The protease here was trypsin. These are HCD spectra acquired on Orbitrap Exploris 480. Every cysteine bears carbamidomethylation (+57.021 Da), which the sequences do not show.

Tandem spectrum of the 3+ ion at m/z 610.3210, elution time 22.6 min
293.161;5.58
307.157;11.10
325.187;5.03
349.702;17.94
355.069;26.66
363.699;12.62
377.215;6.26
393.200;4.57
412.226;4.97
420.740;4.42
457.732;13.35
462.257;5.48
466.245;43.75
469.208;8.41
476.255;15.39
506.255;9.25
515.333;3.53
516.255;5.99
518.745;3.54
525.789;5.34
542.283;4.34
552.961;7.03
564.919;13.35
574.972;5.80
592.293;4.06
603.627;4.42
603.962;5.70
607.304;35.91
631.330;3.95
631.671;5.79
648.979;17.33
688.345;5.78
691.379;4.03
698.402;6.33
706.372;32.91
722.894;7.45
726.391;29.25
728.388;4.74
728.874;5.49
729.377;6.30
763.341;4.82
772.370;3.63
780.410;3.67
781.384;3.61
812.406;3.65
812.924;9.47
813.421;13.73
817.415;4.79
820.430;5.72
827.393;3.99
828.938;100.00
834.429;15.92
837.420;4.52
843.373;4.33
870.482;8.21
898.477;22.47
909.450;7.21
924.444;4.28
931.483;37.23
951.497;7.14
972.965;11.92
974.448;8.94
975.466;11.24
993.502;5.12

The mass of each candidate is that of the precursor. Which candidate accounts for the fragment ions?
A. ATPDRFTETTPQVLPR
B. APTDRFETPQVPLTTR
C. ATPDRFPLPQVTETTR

C
How many b and y ions match? 4 for A, 4 for B and 13 for C.

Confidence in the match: 99%
Peak identities: 325.187: int PQV, 377.215: y3, 393.200: b7²⁺, 457.732: y8-NH3²⁺, 466.245: y8²⁺, 506.255: y4, 516.255: int PDRF, 552.961: y14³⁺, 607.304: y5, 688.345: b6, 706.372: y6, 722.894: y12²⁺, 726.391: int PDRFPL, 780.410: y13²⁺, 820.430: y14-NH3²⁺, 828.938: y14²⁺, 834.429: y7, 870.482: a8, 898.477: b8, 931.483: y8